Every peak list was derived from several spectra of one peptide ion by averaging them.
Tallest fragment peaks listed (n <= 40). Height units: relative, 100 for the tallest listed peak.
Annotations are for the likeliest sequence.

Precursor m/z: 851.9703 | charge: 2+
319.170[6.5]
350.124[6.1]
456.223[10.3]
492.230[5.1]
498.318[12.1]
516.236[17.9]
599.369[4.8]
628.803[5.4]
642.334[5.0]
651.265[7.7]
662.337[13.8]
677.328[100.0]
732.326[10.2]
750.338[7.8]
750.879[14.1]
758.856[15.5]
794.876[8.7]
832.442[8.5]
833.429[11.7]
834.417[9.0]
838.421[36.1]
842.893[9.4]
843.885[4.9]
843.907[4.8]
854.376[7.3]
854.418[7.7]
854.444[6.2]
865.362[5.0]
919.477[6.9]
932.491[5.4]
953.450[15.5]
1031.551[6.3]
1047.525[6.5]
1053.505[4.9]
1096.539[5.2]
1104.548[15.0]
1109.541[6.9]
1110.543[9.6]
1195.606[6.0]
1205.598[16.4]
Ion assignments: y13 (1205.598); y12 (1104.548); y6 (662.337); b5 (498.318); y8 (832.442); y9 (919.477); y11 (1047.525); y4 (492.230); b6 (599.369)
Proposed sequence: LTVAITGGASGIGLETSR, 90%
Mods: none | Formula: C72H127N21O26 | Theoretical neutral mass: 1701.9261 Da | Share of listed intensity explained: 19%

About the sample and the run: The sample derives from Zea mays. Ions fragmented via CID.